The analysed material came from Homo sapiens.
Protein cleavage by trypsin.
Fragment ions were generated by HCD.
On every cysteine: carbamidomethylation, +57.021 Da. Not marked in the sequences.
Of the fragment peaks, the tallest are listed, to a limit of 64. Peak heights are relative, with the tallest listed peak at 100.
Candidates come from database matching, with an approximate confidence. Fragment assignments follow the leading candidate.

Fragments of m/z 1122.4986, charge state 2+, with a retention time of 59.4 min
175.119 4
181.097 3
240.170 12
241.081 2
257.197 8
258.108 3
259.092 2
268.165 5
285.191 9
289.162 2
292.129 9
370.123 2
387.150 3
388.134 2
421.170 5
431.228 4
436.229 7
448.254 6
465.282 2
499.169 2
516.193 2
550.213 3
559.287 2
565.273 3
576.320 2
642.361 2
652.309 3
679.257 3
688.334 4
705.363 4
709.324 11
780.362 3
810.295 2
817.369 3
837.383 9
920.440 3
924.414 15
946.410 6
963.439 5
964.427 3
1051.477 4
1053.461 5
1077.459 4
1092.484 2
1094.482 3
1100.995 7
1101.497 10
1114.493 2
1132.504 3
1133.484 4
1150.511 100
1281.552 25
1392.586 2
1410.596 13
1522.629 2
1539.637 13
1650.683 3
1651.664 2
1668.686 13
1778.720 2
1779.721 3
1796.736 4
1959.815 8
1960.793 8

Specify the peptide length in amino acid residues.
It contains 19 residues.

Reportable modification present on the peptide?
Yes, the peptide has carbamylation on the N-terminus.

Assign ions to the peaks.
175.119 y1 +R
289.162 y2 +N
436.229 y3 +F
565.273 y4 +E
652.309 y5 +S
709.324 y6 +G
780.362 y7 +A
837.383 y8 +G
924.414 y9 +S
1053.461 y10 +E
1150.511 y11 +P
1281.552 y12 +M
1410.596 y13 +E
1539.637 y14 +E
1668.686 y15 +E
1796.736 y16 +Q
1959.815 y17 +Y
285.191 b2 +[Carbamyl]-KI
448.254 b3 +Y
576.320 b4 +Q
705.363 b5 +E
963.439 b7 +EE
1094.482 b8 +M
1132.504 y11-H2O
1133.484 y11-NH3
1392.586 y13-H2O
1650.683 y15-H2O
1651.664 y15-NH3
1778.720 y16-H2O
1779.721 y16-NH3
268.165 b2-NH3
431.228 b3-NH3
559.287 b4-NH3
688.334 b5-NH3
817.369 b6-NH3
946.410 b7-NH3
1077.459 b8-NH3
257.197 a2
241.081 int. EE-H2O
258.108 int. QE
259.092 int. EE
292.129 int. YQ
370.123 int. EEE-H2O
387.150 int. QEE
388.134 int. EEE
421.170 int. YQE
516.193 int. QEEE
550.213 int. YQEE

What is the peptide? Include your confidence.
[Carbamyl]-KIYQEEEMPESGAGSEFNR
Match confidence: 99%
Lower-ranked matches: none found